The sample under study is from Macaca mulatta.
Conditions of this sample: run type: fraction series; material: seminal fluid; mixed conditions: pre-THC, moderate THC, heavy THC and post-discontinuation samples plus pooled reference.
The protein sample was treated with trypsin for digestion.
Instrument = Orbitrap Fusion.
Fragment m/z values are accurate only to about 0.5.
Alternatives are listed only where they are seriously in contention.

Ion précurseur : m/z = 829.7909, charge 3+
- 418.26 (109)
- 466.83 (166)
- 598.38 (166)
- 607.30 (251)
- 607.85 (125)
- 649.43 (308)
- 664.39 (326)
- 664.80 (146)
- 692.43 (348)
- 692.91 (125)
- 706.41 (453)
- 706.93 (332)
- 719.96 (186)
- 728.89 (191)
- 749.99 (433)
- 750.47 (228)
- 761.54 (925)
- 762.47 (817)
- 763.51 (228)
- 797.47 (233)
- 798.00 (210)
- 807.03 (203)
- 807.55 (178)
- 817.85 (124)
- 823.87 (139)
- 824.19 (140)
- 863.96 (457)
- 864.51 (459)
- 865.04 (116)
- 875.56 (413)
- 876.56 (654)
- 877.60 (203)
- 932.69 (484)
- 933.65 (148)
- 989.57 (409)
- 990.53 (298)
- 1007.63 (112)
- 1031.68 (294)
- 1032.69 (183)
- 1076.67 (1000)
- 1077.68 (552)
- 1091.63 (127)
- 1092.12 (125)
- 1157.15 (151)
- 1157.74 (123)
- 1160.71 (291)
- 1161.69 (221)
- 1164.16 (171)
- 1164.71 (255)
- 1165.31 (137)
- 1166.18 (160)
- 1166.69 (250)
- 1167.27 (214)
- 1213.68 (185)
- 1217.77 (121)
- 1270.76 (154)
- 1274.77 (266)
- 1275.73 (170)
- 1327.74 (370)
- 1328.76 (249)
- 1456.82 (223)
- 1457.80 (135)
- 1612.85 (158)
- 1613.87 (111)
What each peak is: y7 = 761.54 | y8 = 876.56 | y9 = 989.57 | y10 = 1076.67 | y11 = 1213.68 | y11²⁺ = 607.30 | y12 = 1270.76 | y13 = 1327.74 | y13²⁺ = 664.39 | y14 = 1456.82 | y14²⁺ = 728.89 | y16 = 1612.85 | b1 = 418.26 | b3 = 649.43 | b5 = 875.56 | b6 = 932.69 | b7 = 1031.68 | b8 = 1160.71 | b9 = 1217.77 | b10 = 1274.77 | b11²⁺ = 706.41 | b12²⁺ = 749.99 | b17²⁺ = 1007.63 | b20²⁺ = 1157.15 | y11-H2O²⁺ = 598.38 | y14-H2O²⁺ = 719.96 | b13-H2O²⁺ = 797.47 | b19-H2O²⁺ = 1091.63 | b14²⁺ or y17²⁺ = 863.96 | prec-H2O³⁺ = 824.19 | y8 isotope = 877.60 | b6 isotope = 933.65 | y9 isotope = 990.53 | b7 isotope = 1032.69 | y10 isotope = 1077.68 | b8 isotope = 1161.69 | b10 isotope = 1275.73 | y13 isotope = 1328.76 | y14 isotope = 1457.80 | y16 isotope = 1613.87
Best candidate: (tmtpro)-LAC(cam)LIGVEGGHSLDSSLSVLR [0.99]
Share of listed intensity explained: 69%; Bond coverage: 14 of 20; Neutral mass: 2486.351 Da